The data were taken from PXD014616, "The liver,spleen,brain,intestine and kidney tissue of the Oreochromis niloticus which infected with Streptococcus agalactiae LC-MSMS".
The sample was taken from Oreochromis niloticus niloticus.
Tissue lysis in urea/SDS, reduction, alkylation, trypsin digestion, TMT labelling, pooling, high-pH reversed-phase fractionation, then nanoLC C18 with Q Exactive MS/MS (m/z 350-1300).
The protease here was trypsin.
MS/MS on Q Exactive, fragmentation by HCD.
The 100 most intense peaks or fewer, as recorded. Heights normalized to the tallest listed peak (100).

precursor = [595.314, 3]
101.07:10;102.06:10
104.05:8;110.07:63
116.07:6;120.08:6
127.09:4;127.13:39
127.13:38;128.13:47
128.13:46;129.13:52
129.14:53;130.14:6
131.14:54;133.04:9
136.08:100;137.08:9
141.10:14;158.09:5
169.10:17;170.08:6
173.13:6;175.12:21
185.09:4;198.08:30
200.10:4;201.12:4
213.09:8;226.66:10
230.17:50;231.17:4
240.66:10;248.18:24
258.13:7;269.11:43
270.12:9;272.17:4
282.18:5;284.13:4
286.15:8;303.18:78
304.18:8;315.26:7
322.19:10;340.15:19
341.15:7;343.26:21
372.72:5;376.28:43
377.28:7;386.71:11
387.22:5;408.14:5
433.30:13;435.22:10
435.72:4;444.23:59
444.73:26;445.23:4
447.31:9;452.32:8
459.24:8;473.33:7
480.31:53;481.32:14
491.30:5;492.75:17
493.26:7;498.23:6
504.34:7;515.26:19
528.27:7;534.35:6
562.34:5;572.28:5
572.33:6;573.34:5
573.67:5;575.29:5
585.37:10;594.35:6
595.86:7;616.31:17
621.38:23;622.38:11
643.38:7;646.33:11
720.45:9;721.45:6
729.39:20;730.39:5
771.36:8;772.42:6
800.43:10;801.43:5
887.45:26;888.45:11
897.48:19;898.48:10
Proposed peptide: (+229.16)-LHYEDPALTPDQR (almost certain)
Modifications: a TMT 6/10/11-plex tag on the N-terminus
Molecular formula: C76[13C]4H123N20[15N]O25
Calculated mass: 1782.9104 Da
Protein: Thymidine phosphorylase (TYMP, A0A669F3Y3)
Location: 433-445
Observed mass: 1782.920 Da
Residues whose order the peaks leave open: P10-D11
Identified fragments: 175.12 y1, 303.18 y2, 515.26 y4, 258.13 y4^2, 616.31 y5, 729.39 y6, 800.43 y7, 897.48 y8, 343.26 b1, 480.31 b2, 240.66 b2^2, 643.38 b3, 322.19 b3^2, 772.42 b4, 386.71 b4^2, 887.45 b5, 444.23 b5^2, 492.75 b6^2, 528.27 b7^2, 158.09 y1-17, 286.15 y2-17, 498.23 y4-17, 435.22 b5-18^2, 315.26 a1, 452.32 a2, 141.10 int(PA-28), 169.10 int(PA), 185.09 int(DP-28), 213.09 int(DP), 282.18 int(PAL), 284.13 int(DPA), 408.14 int(YED), 101.07 imm. Q, 102.06 imm. E, 110.07 imm. H, 136.08 imm. Y, 230.17 whole tag, 127.13 tag reporter, 127.13 tag reporter, 128.13 tag reporter, 128.13 tag reporter, 129.13 tag reporter, 129.14 tag reporter, 130.14 tag reporter, 131.14 tag reporter, 137.08 imm. Y iso1, 231.17 whole tag iso1, 304.18 y2 iso1, 387.22 b4^2 iso1, 435.72 b5-18^2 iso1, 444.73 b5^2 iso1, 445.23 b5^2 iso2, 481.32 b2 iso1, 493.26 b6^2 iso1, 730.39 y6 iso1, 801.43 y7 iso1, 888.45 b5 iso1, 898.48 y8 iso1